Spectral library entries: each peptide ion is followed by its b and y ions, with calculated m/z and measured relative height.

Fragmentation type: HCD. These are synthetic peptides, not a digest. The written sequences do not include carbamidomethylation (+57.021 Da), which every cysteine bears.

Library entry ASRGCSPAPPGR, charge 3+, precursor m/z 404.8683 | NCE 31
158.092;1[b3²⁺] 159.076;1[b2] 165.100;1[y3²⁺] 175.119;11[y1] 213.627;26[y4²⁺]
232.140;1[y2] 297.672;2[y6²⁺] 310.134;5[b6²⁺] 315.178;1[b3] 329.193;30[y3]
358.661;11[b7²⁺] 372.199;2[b4] 394.179;2[b8²⁺] 426.246;100[y4] 497.283;13[y5]
527.764;1[y10²⁺] 532.230;4[b5] 571.280;2[y11²⁺] 594.336;13[y6] 619.262;38[b6]
716.314;3[b7] 787.352;12[b8]

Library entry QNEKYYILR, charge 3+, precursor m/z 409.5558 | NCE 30
144.605;1[y2²⁺] 175.119;46[y1] 201.147;1[y3²⁺] 282.679;1[y4²⁺] 288.203;88[y2]
364.211;1[y5²⁺] 372.151;1[b3] 401.287;100[y3] 428.258;6[y6²⁺] 549.801;4[y8²⁺]
564.350;75[y4] 727.414;45[y5] 855.509;5[y6]

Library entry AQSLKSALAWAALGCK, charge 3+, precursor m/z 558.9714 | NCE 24
147.113;7[y1] 200.103;23[b2] 274.647;2[y5²⁺] 287.135;3[b3] 307.143;5[y2]
310.165;7[y6²⁺] 343.695;3[b7²⁺] 364.165;44[y3] 400.237;7[b8²⁺] 403.205;40[y7²⁺]
435.756;10[b9²⁺] 438.723;9[y8²⁺] 477.249;40[y4] 495.266;1[y9²⁺] 528.314;3[b5]
528.795;35[b10²⁺] 530.784;2[y10²⁺] 548.286;98[y5] 564.314;42[b11²⁺] 599.833;22[b12²⁺]
619.323;100[y6] 638.348;5[y12²⁺] 656.375;4[b13²⁺] 686.383;12[b7] 694.890;3[y13²⁺]
738.406;63[y14²⁺] 764.901;1[b15²⁺] 799.467;22[b8] 802.435;1[y15²⁺] 805.403;46[y7]
870.504;75[b9] 876.440;15[y8] 989.524;1[y9] 1056.584;8[b10] 1127.621;2[b11]
1147.593;1[y11] 1198.658;3[b12]

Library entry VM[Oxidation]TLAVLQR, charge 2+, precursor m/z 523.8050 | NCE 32
175.119;7[y1] 247.111;29[b2] 258.169;1[y4²⁺] 303.178;5[y2] 348.159;13[b3]
350.229;1[y6²⁺] 400.753;1[y7²⁺] 416.262;15[y3] 461.243;1[b4] 474.271;3[y8²⁺]
515.330;22[y4] 532.280;2[b5] 586.367;57[y5] 631.348;1[b6] 699.451;32[y6]
800.499;100[y7] 947.534;4[y8]

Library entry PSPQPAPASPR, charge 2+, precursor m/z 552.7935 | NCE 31
175.119;1[y1] 185.092;7[b2] 264.150;2[y5²⁺] 272.172;1[y2] 282.145;1[b3]
299.669;1[y6²⁺] 348.195;5[y7²⁺] 359.204;1[y3] 410.203;9[b4] 412.225;2[y8²⁺]
430.241;1[y4] 460.751;61[y9²⁺] 504.267;9[y10²⁺] 507.256;1[b5] 527.294;9[y5]
578.293;1[b6] 598.331;3[y6] 695.383;100[y7] 823.442;3[y8] 920.495;9[y9]
1007.527;2[y10]

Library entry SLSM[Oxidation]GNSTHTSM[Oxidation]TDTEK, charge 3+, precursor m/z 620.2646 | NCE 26
147.113;2[y1] 201.123;20[b2] 276.155;1[y2] 288.155;3[b3] 377.203;3[y3]
435.191;1[b4] 464.700;1[y8²⁺] 466.201;1[b9²⁺] 492.230;1[y4] 533.229;1[y9²⁺]
583.753;1[y10²⁺] 627.269;2[y11²⁺] 684.282;3[b13²⁺] 684.291;3[y12²⁺] 712.802;31[y13²⁺]
740.313;1[y6] 786.319;14[y14²⁺] 827.345;2[y7] 829.835;100[y15²⁺] 886.377;1[y16²⁺]
928.393;3[y8] 1065.452;2[y9] 1166.499;1[y10] 1253.531;1[y11] 1424.596;1[y13]

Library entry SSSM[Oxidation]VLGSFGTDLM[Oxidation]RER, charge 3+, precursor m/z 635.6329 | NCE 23
175.071;6[b2] 175.119;3[y1] 262.103;1[b3] 360.695;1[y5²⁺] 409.139;9[b4]
508.207;9[b5] 570.777;4[y9²⁺] 607.298;2[y4] 614.293;40[y10²⁺] 621.291;8[b6]
642.804;100[y11²⁺] 678.313;1[b7] 699.346;100[y12²⁺] 748.880;58[y13²⁺] 822.398;23[y14²⁺]
865.914;29[y15²⁺] 909.430;3[y16²⁺]

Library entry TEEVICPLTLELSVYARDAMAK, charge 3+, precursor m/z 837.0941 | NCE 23
147.113;4[y1] 231.098;22[b2] 360.140;26[b3] 459.209;25[b4] 572.293;10[b5]
677.345;3[y12²⁺] 732.323;3[b6] 762.393;2[y7] 784.411;4[y14²⁺] 889.479;55[y16²⁺]
969.495;96[y17²⁺] 1024.524;3[y9] 1026.037;100[y18²⁺] 1075.571;30[y19²⁺] 1111.556;3[y10]
1140.092;45[y20²⁺]

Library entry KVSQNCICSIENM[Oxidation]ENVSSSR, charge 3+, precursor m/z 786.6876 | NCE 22
175.119;5[y1] 228.171;6[b2] 262.151;14[y2] 349.183;28[y3] 359.171;2[b6²⁺]
415.713;5[b7²⁺] 436.215;100[y4] 443.261;5[b4] 463.206;11[y8²⁺] 495.728;9[b8²⁺]
520.227;46[y9²⁺] 535.283;23[y5] 539.244;22[b9²⁺] 557.304;5[b5] 584.749;27[y10²⁺]
595.786;19[b10²⁺] 641.291;8[y11²⁺] 649.326;34[y6] 660.308;35[b11²⁺] 684.807;12[y12²⁺]
717.329;23[b12²⁺] 717.335;23[b6] 764.822;23[y13²⁺] 778.369;53[y7] 790.847;44[b13²⁺]
821.364;5[y14²⁺] 830.419;25[b7] 855.368;16[b14²⁺] 901.379;4[y15²⁺] 912.390;16[b15²⁺]
925.404;26[y8] 958.401;5[y16²⁺] 961.924;58[b16²⁺] 990.450;19[b8] 1005.440;16[b17²⁺]
1022.430;7[y17²⁺] 1039.447;61[y9] 1065.946;5[y18²⁺] 1077.482;20[b9] 1168.490;53[y10]
1190.566;29[b10] 1281.574;4[y11] 1319.608;19[b11] 1368.606;8[y12] 1433.651;3[b12]
1528.637;3[y13]

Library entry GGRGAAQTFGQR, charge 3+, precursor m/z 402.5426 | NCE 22
175.119;9[y1] 235.627;13[b6²⁺] 254.137;18[y4²⁺] 271.151;2[b3] 299.656;17[b7²⁺]
303.178;7[y2] 304.661;8[y5²⁺] 328.173;2[b4] 350.180;15[b8²⁺] 360.199;100[y3]
399.210;11[b5] 423.714;2[b9²⁺] 470.247;38[b6] 507.267;85[y4] 598.306;33[b7]
608.315;59[y5] 699.353;25[b8]

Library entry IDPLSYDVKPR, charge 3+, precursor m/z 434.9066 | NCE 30
175.119;14[y1] 200.637;3[y3²⁺] 229.118;43[b2] 250.171;45[y4²⁺] 272.172;47[y2]
307.685;3[y5²⁺] 326.171;7[b3] 389.216;13[y6²⁺] 400.267;19[y3] 432.732;47[y7²⁺]
489.274;40[y8²⁺] 499.335;26[y4] 537.801;94[y9²⁺] 595.314;18[y10²⁺] 614.362;25[y5]
777.425;28[y6] 864.457;100[y7] 977.541;24[y8]

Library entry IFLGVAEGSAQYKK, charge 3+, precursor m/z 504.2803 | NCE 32
147.113;100[y1] 261.160;96[b2] 275.208;26[y2] 438.271;18[y3] 455.735;19[y8²⁺]
491.254;36[y9²⁺] 540.788;29[y10²⁺] 569.299;49[y11²⁺] 625.841;42[y12²⁺] 637.367;20[y5]
699.375;32[y13²⁺] 781.420;92[y7] 910.463;47[y8] 981.500;62[y9] 1137.590;36[y11]

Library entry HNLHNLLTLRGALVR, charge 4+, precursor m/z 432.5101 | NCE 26
175.119;7[y1] 251.630;31[b4²⁺] 252.109;7[b2] 274.187;1[y2] 308.651;71[b5²⁺]
336.219;1[y6²⁺] 365.193;42[b3] 371.249;1[y10³⁺] 387.271;1[y3] 392.761;5[y7²⁺]
404.904;2[b10³⁺] 409.263;1[y11³⁺] 421.735;5[b7²⁺] 443.285;63[y8²⁺] 447.590;1[b12³⁺]
454.949;9[y12³⁺] 458.309;1[y4] 472.259;1[b8²⁺] 485.284;1[b13³⁺] 492.644;4[y13³⁺]
499.827;100[y9²⁺] 502.252;14[b4] 515.330;4[y5] 530.658;13[y14³⁺] 556.369;45[y10²⁺]
613.391;49[y11²⁺] 616.295;5[b5] 670.881;1[b12²⁺] 681.920;4[y12²⁺] 727.423;2[b13²⁺]
729.379;1[b6]

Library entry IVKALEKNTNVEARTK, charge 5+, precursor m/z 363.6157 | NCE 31
147.113;67[y1] 213.160;9[b2] 238.153;27[y4²⁺] 248.160;17[y2] 302.674;12[y5²⁺]
341.255;7[b3] 352.208;18[y6²⁺] 409.230;4[y7²⁺] 412.292;9[b4] 459.754;23[y8²⁺]
468.260;6[y12³⁺] 475.299;77[y4] 491.939;14[y13³⁺] 516.775;11[y9²⁺] 534.637;7[y14³⁺]
556.327;6[b10²⁺] 580.823;12[y10²⁺] 604.341;100[y5] 645.344;19[y11²⁺] 701.886;8[y12²⁺]
703.410;26[y6] 737.405;7[y13²⁺] 817.453;9[y7] 918.500;4[y8] 1032.543;8[y9]